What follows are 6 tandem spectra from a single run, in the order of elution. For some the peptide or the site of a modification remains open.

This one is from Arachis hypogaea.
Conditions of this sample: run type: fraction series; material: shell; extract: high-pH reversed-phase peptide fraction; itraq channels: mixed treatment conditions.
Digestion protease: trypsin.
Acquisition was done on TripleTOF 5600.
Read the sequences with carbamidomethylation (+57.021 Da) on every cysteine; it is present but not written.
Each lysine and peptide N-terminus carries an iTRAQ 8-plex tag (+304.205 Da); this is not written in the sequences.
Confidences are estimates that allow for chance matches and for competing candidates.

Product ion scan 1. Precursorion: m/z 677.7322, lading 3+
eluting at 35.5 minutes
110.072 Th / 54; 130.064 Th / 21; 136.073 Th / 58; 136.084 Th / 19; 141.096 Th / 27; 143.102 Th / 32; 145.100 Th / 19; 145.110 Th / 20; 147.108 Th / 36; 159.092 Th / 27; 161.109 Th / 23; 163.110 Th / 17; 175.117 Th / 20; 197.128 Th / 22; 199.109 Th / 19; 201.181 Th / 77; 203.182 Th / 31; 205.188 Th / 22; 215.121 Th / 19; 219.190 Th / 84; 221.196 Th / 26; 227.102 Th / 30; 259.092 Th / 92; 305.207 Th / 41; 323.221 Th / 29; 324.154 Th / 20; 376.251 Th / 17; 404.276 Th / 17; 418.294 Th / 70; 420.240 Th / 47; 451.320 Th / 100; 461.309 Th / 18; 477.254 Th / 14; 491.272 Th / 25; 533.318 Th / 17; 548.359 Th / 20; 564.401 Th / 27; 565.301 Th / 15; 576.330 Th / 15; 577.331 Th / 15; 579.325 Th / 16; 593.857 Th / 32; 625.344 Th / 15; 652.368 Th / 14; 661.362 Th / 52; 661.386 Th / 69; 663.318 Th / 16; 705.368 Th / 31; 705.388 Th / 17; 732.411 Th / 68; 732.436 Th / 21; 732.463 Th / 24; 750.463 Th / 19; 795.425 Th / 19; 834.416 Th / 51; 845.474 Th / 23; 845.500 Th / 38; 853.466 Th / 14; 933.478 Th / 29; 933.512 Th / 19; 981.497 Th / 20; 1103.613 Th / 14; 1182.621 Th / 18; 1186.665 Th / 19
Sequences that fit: {"LQDAIPPEIGELK": 0.90}
Formula: C78[13C]14H155N21[15N]2O27
Calculated monoisotopic mass: 2030.1873 Da
Residues whose order the peaks leave open: Q2-D3, P6-I9, G10-E11
Peaks accounted for:
110.072 Th / 54 = ?; 130.064 Th / 21 = ?; 136.073 Th / 58 = ?; 136.084 Th / 19 = ?; 141.096 Th / 27 = ?; 143.102 Th / 32 = ?; 145.100 Th / 19 = ?; 145.110 Th / 20 = ?; 147.108 Th / 36 = ?; 159.092 Th / 27 = ?; 161.109 Th / 23 = ?; 163.110 Th / 17 = ?; 175.117 Th / 20 = ?; 197.128 Th / 22 = ?; 199.109 Th / 19 = ?; 201.181 Th / 77 = ?; 203.182 Th / 31 = ?; 205.188 Th / 22 = ?; 215.121 Th / 19 = ?; 219.190 Th / 84 = ?; 221.196 Th / 26 = ?; 227.102 Th / 30 = ?; 259.092 Th / 92 = ?; 305.207 Th / 41 = ?; 323.221 Th / 29 = ?; 324.154 Th / 20 = int(PPE); 376.251 Th / 17 = ?; 404.276 Th / 17 = ?; 418.294 Th / 70 = b1; 420.240 Th / 47 = ?; 451.320 Th / 100 = y1; 461.309 Th / 18 = ?; 477.254 Th / 14 = ?; 491.272 Th / 25 = ?; 533.318 Th / 17 = ?; 548.359 Th / 20 = ?; 564.401 Th / 27 = y2; 565.301 Th / 15 = ?; 576.330 Th / 15 = ?; 577.331 Th / 15 = ?; 579.325 Th / 16 = ?; 593.857 Th / 32 = y8++; 625.344 Th / 15 = ?; 652.368 Th / 14 = ?; 661.362 Th / 52 = ?; 661.386 Th / 69 = b3; 663.318 Th / 16 = ?; 705.368 Th / 31 = ?; 705.388 Th / 17 = ?; 732.411 Th / 68 = b4; 732.436 Th / 21 = ?; 732.463 Th / 24 = y4-H2O; 750.463 Th / 19 = y4; 795.425 Th / 19 = ?; 834.416 Th / 51 = ?; 845.474 Th / 23 = ?; 845.500 Th / 38 = b5; 853.466 Th / 14 = ?; 933.478 Th / 29 = ?; 933.512 Th / 19 = ?; 981.497 Th / 20 = ?; 1103.613 Th / 14 = ?; 1182.621 Th / 18 = ?; 1186.665 Th / 19 = ?

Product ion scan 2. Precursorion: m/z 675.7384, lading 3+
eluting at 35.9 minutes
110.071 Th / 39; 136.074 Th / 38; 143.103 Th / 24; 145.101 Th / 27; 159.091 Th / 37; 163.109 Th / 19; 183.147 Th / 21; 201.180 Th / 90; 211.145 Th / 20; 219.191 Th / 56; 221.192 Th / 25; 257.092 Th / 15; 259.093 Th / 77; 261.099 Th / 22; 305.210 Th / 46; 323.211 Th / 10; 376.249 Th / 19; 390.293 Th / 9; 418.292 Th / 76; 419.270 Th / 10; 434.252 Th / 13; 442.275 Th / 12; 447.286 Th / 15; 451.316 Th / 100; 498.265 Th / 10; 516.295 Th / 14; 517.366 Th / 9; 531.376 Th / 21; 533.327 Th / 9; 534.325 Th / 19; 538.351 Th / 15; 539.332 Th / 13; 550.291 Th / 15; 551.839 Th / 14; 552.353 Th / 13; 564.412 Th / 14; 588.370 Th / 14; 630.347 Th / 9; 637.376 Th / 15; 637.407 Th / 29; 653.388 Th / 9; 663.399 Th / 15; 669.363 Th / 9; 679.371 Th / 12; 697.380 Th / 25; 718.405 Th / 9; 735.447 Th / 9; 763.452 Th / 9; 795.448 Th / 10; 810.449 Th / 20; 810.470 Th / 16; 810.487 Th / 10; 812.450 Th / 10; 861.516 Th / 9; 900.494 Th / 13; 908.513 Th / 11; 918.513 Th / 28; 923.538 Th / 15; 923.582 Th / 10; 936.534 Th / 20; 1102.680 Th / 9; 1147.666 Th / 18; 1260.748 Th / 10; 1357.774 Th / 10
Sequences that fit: {"AASYILPPLSGLSK": 0.80, "something unlisted": 0.20}
Peaks accounted for:
110.071 Th / 39 = ?; 136.074 Th / 38 = imm Y; 143.103 Th / 24 = ?; 145.101 Th / 27 = ?; 159.091 Th / 37 = ?; 163.109 Th / 19 = ?; 183.147 Th / 21 = ?; 201.180 Th / 90 = ?; 211.145 Th / 20 = ?; 219.191 Th / 56 = ?; 221.192 Th / 25 = ?; 257.092 Th / 15 = ?; 259.093 Th / 77 = ?; 261.099 Th / 22 = ?; 305.210 Th / 46 = tag ion; 323.211 Th / 10 = ?; 376.249 Th / 19 = b1; 390.293 Th / 9 = ?; 418.292 Th / 76 = ?; 419.270 Th / 10 = ?; 434.252 Th / 13 = ?; 442.275 Th / 12 = ?; 447.286 Th / 15 = b2; 451.316 Th / 100 = y1; 498.265 Th / 10 = ?; 516.295 Th / 14 = ?; 517.366 Th / 9 = ?; 531.376 Th / 21 = ?; 533.327 Th / 9 = ?; 534.325 Th / 19 = b3; 538.351 Th / 15 = y2; 539.332 Th / 13 = ?; 550.291 Th / 15 = ?; 551.839 Th / 14 = y8++; 552.353 Th / 13 = ?; 564.412 Th / 14 = ?; 588.370 Th / 14 = ?; 630.347 Th / 9 = ?; 637.376 Th / 15 = ?; 637.407 Th / 29 = ?; 653.388 Th / 9 = ?; 663.399 Th / 15 = ?; 669.363 Th / 9 = ?; 679.371 Th / 12 = b4-H2O; 697.380 Th / 25 = b4; 718.405 Th / 9 = ?; 735.447 Th / 9 = ?; 763.452 Th / 9 = ?; 795.448 Th / 10 = ?; 810.449 Th / 20 = ?; 810.470 Th / 16 = b5; 810.487 Th / 10 = ?; 812.450 Th / 10 = ?; 861.516 Th / 9 = ?; 900.494 Th / 13 = ?; 908.513 Th / 11 = ?; 918.513 Th / 28 = ?; 923.538 Th / 15 = b6; 923.582 Th / 10 = ?; 936.534 Th / 20 = ?; 1102.680 Th / 9 = y8; 1147.666 Th / 18 = ?; 1260.748 Th / 10 = ?; 1357.774 Th / 10 = ?

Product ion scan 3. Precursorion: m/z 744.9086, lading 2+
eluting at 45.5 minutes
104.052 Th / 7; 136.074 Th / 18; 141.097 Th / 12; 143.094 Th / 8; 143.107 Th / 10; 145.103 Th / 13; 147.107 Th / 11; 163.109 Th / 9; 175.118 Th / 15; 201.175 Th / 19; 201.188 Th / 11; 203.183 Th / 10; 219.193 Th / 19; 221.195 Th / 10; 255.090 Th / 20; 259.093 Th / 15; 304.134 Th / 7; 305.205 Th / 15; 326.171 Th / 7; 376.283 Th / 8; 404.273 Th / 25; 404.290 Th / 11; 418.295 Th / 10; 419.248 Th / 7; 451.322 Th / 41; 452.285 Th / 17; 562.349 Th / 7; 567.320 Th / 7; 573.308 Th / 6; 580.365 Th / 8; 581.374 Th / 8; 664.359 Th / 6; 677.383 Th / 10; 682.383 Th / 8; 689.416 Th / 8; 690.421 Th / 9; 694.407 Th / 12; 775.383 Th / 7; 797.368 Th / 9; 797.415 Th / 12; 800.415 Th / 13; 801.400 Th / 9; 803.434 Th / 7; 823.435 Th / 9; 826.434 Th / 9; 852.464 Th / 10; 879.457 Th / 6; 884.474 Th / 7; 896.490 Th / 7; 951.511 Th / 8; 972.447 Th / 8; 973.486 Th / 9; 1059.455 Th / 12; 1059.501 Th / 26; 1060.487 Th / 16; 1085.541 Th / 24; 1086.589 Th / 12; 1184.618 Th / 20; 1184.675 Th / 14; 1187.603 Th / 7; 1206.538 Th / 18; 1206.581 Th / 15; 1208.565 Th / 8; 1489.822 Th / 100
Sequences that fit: {"VLGDYAFMLR": 0.85, "something unlisted": 0.15}
Formula: C62[13C]7H109N16[15N]O17S
Calculated monoisotopic mass: 1487.8113 Da
Residues whose order the peaks leave open: G3-D4, A6-F7, M8-L9
Peaks accounted for:
104.052 Th / 7 = imm M; 136.074 Th / 18 = imm Y; 141.097 Th / 12 = ?; 143.094 Th / 8 = ?; 143.107 Th / 10 = ?; 145.103 Th / 13 = ?; 147.107 Th / 11 = ?; 163.109 Th / 9 = ?; 175.118 Th / 15 = y1; 201.175 Th / 19 = ?; 201.188 Th / 11 = ?; 203.183 Th / 10 = ?; 219.193 Th / 19 = ?; 221.195 Th / 10 = ?; 255.090 Th / 20 = ?; 259.093 Th / 15 = ?; 304.134 Th / 7 = ?; 305.205 Th / 15 = ?; 326.171 Th / 7 = ?; 376.283 Th / 8 = a1; 404.273 Th / 25 = b1; 404.290 Th / 11 = ?; 418.295 Th / 10 = ?; 419.248 Th / 7 = y3; 451.322 Th / 41 = ?; 452.285 Th / 17 = ?; 562.349 Th / 7 = ?; 567.320 Th / 7 = ?; 573.308 Th / 6 = ?; 580.365 Th / 8 = ?; 581.374 Th / 8 = ?; 664.359 Th / 6 = ?; 677.383 Th / 10 = ?; 682.383 Th / 8 = ?; 689.416 Th / 8 = b4; 690.421 Th / 9 = ?; 694.407 Th / 12 = ?; 775.383 Th / 7 = ?; 797.368 Th / 9 = ?; 797.415 Th / 12 = ?; 800.415 Th / 13 = y6; 801.400 Th / 9 = ?; 803.434 Th / 7 = ?; 823.435 Th / 9 = ?; 826.434 Th / 9 = ?; 852.464 Th / 10 = b5; 879.457 Th / 6 = ?; 884.474 Th / 7 = ?; 896.490 Th / 7 = ?; 951.511 Th / 8 = ?; 972.447 Th / 8 = y8; 973.486 Th / 9 = ?; 1059.455 Th / 12 = ?; 1059.501 Th / 26 = ?; 1060.487 Th / 16 = ?; 1085.541 Th / 24 = y9; 1086.589 Th / 12 = ?; 1184.618 Th / 20 = ?; 1184.675 Th / 14 = ?; 1187.603 Th / 7 = ?; 1206.538 Th / 18 = ?; 1206.581 Th / 15 = ?; 1208.565 Th / 8 = ?; 1489.822 Th / 100 = ?

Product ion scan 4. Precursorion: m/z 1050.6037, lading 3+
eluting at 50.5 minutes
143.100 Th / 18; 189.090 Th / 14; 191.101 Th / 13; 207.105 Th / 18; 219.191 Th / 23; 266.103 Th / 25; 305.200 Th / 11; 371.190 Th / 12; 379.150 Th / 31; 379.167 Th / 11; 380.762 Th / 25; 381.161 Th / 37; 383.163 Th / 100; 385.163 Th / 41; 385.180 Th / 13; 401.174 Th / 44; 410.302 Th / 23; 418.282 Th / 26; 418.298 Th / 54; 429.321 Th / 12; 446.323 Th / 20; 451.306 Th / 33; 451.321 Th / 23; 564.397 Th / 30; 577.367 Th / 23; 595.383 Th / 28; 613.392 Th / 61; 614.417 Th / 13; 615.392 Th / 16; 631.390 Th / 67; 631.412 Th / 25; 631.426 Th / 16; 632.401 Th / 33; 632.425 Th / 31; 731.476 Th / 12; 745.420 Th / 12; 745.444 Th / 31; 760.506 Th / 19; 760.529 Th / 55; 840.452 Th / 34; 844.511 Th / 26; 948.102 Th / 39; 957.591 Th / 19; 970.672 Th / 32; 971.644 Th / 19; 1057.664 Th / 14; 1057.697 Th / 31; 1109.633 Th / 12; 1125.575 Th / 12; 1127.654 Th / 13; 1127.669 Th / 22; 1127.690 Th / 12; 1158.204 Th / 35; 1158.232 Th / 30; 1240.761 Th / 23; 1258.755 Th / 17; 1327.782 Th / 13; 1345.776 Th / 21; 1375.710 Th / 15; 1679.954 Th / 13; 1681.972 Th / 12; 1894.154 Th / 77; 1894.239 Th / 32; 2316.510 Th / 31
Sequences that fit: none found

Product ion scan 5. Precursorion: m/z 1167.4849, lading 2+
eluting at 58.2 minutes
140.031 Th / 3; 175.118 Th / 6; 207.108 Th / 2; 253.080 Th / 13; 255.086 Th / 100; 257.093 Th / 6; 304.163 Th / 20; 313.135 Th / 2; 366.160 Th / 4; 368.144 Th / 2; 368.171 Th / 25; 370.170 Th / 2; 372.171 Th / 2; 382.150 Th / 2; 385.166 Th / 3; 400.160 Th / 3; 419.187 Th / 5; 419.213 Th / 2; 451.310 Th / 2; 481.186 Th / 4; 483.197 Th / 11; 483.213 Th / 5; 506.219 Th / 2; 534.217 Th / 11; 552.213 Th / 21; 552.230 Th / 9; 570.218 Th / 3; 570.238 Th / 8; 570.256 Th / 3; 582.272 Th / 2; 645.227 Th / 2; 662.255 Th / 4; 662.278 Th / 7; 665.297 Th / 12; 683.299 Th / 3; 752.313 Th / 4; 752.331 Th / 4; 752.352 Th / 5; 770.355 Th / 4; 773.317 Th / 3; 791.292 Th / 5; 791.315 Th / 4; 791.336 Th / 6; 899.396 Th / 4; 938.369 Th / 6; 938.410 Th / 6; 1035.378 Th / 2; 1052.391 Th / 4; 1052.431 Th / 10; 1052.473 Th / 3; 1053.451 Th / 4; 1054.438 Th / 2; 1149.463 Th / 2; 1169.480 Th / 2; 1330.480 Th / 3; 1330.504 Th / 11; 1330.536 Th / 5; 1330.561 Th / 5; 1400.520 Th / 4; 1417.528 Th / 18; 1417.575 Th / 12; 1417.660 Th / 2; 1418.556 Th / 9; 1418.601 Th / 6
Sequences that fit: not identified

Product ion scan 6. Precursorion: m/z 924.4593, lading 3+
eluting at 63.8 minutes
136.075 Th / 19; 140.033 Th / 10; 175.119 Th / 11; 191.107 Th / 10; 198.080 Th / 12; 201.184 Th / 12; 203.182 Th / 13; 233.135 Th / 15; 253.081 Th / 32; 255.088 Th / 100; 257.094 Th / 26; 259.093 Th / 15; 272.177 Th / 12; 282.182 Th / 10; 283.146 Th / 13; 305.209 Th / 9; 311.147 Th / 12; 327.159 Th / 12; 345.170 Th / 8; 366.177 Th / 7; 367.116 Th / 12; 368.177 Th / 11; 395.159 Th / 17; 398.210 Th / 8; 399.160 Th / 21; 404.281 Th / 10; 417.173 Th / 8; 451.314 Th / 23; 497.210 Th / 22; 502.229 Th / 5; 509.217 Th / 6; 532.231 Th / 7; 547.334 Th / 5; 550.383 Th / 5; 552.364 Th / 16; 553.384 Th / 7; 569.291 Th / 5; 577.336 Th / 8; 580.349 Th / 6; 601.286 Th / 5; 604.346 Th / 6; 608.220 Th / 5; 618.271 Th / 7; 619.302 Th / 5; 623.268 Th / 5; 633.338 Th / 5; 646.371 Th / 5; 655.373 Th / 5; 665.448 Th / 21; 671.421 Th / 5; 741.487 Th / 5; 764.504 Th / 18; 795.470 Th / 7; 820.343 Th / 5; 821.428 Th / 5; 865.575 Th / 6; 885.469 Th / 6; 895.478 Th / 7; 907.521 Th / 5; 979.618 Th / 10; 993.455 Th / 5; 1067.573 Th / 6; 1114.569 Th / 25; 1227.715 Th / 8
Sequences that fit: unknown